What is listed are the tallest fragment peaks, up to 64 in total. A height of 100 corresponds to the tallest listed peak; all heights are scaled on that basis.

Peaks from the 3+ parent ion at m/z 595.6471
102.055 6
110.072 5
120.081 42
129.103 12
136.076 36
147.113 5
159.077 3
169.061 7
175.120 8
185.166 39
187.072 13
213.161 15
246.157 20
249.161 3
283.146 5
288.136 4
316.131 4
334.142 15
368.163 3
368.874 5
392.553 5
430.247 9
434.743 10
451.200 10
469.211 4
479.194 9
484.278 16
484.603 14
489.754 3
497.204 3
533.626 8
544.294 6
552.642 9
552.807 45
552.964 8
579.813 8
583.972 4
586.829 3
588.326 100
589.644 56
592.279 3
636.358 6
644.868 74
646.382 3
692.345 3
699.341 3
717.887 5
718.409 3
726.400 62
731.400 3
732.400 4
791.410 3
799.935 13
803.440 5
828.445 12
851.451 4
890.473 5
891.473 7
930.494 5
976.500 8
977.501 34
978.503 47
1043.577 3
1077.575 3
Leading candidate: EGFYLAHVTHRVEAR (prob. 0.99)
Mods: none; Protein: Outer membrane protein assembly factor BamA (bamA, Q729H8); Protein's organism: Nitratidesulfovibrio vulgaris; Residues whose order the peaks leave open: T9-E13
Identified fragments:
102.055  a1
110.072  immonium H
120.081  immonium F
136.076  immonium Y
159.077  a2
169.061  b2-H2O
175.120  y1
187.072  b2
246.157  y2
316.131  b3-H2O
334.142  b3
368.163  internal-GFY
434.743  y7^2
469.211  a4
479.194  b4-H2O
484.278  y8^2
484.603  y12^3
497.204  b4
533.626  y13^3
544.294  y9-NH3^2
552.807  y9^2
579.813  y10-NH3^2
588.326  y10^2
589.644  precursor-H2O^3
592.279  b5-H2O
636.358  y11-NH3^2
644.868  y11^2
717.887  y12-NH3^2
726.400  y12^2
799.935  y13^2
828.445  y14^2
851.451  y7-NH3

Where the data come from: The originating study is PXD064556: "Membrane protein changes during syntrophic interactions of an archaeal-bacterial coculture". The study's record names Nitratidesulfovibrio vulgaris str. Hildenborough and Methanococcus maripaludis S2. Proteolysis: trypsin. Acquisition: HCD on Orbitrap Exploris 480.